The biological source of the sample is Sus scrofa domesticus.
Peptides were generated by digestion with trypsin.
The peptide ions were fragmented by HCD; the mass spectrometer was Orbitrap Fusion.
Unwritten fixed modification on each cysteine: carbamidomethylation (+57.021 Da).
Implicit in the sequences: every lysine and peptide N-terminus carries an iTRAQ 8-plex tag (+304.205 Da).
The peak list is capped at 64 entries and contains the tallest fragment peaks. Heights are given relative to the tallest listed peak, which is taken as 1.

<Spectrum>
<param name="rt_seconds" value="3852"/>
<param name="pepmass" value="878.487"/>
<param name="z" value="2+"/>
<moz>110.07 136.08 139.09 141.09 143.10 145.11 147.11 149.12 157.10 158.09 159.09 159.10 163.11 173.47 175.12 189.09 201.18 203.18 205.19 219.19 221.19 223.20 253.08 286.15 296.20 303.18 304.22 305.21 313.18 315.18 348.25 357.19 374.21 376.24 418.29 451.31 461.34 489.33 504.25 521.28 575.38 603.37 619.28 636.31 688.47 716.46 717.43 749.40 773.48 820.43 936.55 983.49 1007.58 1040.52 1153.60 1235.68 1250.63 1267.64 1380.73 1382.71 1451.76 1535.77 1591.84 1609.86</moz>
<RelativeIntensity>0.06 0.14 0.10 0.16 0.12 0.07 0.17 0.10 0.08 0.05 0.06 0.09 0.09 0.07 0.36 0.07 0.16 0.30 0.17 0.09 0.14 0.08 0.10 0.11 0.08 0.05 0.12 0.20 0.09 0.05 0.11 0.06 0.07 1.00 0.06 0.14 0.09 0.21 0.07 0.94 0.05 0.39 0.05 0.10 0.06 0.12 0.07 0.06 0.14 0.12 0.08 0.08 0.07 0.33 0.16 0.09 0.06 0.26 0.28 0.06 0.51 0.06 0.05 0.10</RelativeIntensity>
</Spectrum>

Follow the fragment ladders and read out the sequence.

The precursor sits at m/z 878.487 with charge 2+, so the neutral mass is 1754.959 Da.

y ions, from the C-terminus, starting at water plus a proton (19.018):
y1 175.12: +156.10 = R
y2 303.18: +128.06 = Q
y3 374.21: +71.03 = A
y4 521.28: +147.07 = F
y5 636.31: +115.03 = D
y6 749.40: +113.09 = L/I
y7 820.43: +71.03 = A
y8 983.49: +163.06 = Y
y9 1040.52: +57.03 = G
y10 1153.60: +113.08 = L/I
y11 1267.64: +114.04 = N
y12 1380.73: +113.09 = L/I
MH+ - last y ion: 375.24 = A with the terminal +304.21

With a proton (1.007) as the starting point, the b ladder from the N-terminus reads:
b1 376.24: +375.23 = A with the terminal +304.21
b2 489.33: +113.09 = L/I
b3 603.37: +114.04 = N
b4 716.46: +113.09 = L/I
b5 773.48: +57.02 = G
b6 936.55: +163.07 = Y
b7 1007.58: +71.03 = A
b9 1235.68: +228.10 = perhaps D + L/I, or E + V, or M + P, or N + N (order unknown)

Matched peptide: ALNLGYALDFAQR. Calculated mass: 1754.962 Da. Note that the steps do not separate L from I.

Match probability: 99%
Interpreted peaks:
ion	m/z
imm. Y	136.08
y1-17	158.09
y1	175.12
y2-17	286.15
y2	303.18
a1	348.25
y3-17	357.19
y3	374.21
b1	376.24
a2	461.34
b2	489.33
y4-17	504.25
y4	521.28
a3	575.38
b3	603.37
y5-17	619.28
y5	636.31
a4	688.47
b4	716.46
y6	749.40
b5	773.48
y7	820.43
b6	936.55
y8	983.49
b7	1007.58
y9	1040.52
y10	1153.60
b9	1235.68
y11-17	1250.63
y11	1267.64
y12	1380.73